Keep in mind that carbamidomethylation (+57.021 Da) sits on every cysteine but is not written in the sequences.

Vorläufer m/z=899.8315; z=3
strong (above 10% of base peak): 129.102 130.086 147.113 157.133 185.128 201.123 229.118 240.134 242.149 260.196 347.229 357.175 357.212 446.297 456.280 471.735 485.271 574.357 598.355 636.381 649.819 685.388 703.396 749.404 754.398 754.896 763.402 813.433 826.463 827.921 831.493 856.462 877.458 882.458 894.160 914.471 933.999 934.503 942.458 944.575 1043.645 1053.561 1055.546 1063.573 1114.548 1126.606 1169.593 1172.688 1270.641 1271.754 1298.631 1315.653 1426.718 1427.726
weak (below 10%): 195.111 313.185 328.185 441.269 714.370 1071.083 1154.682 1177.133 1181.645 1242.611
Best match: ALQTERNELNEKVEVLKEQVSIK - near certain, 99%
Modified residues: none
Chemical formula: C116H201N33O40
Monoisotopic mass: 2696.4709 Da
Precursor error: +0.7 ppm
Matched intensity: 85%
Bond coverage: 17 of 22
Species: Homo sapiens
Precursor neutral mass: 2696.473 Da
Order taken from the database: A1-L2, T4-E8
Peak identities: 129.102: y1-H2O, 1298.631: b11, 763.402: b13 2+, 1172.688: y10, 1055.546: b9, 157.133: a2, 944.575: y8, 1271.754: y11, 347.229: y3, 942.458: b8, 147.113: y1, 831.493: y7, 827.921: b14 2+, 1043.645: y9, 703.396: y6, 1169.593: b10, 754.896: b13-H2O 2+ isotope, 1427.726: b12 isotope, 185.128: b2, 574.357: y5, 446.297: y4, 934.503: b16 2+ isotope, 1426.718: b12, 754.398: b13-H2O 2+, 130.086: y1-NH3, 1270.641: a11, 260.196: y2, 229.118: internal VE, 877.458: b15 2+, 685.388: y6-H2O, 914.471: a8, 485.271: internal LNEK, 201.123: internal SI, 357.175: internal NEL, 242.149: internal LQ, 636.381: y11 2+, 649.819: b11 2+, 933.999: b16 2+, 1053.561: b18-H2O 2+, 456.280: internal KVEV, 1126.606: b19 2+, 894.160: prec-NH3 3+, 357.212: internal EKV, 471.735: b8 2+, 441.269: internal VEVL, 313.185: b3, 1154.682: y10-H2O, 328.185: internal VEV

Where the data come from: The sample comes from Homo sapiens. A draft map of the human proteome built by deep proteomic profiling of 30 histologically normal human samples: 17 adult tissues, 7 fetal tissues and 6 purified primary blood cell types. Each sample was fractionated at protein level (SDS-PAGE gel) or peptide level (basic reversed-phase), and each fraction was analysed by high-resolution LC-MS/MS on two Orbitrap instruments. Recorded for this sample: clinical group: histologically normal; time: fetal; material: ovary; extract: basic reversed-phase peptide fractionation; method: basic reversed-phase fractionation, LTQ Orbitrap Elite; fraction: 22. The protease here was trypsin. Fragmented using HCD.